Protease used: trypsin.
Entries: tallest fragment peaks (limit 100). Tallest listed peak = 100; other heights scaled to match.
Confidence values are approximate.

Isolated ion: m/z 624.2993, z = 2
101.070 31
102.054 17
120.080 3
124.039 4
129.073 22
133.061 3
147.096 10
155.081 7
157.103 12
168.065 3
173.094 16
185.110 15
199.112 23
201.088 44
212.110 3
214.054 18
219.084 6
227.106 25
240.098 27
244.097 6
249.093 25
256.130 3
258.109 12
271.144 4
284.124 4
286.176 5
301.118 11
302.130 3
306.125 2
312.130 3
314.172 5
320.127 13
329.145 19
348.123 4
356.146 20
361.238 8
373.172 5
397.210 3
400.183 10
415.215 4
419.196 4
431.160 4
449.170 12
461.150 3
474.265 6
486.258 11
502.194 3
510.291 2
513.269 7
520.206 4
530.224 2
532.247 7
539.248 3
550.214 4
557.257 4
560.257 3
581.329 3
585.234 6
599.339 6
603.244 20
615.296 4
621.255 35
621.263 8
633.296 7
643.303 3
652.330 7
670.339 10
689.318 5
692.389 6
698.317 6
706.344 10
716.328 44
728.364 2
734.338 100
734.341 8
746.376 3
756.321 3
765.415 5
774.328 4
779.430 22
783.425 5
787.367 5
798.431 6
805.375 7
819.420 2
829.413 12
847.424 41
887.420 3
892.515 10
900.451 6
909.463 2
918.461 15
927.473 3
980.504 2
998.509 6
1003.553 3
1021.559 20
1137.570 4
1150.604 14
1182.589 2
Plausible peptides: no peptide assigned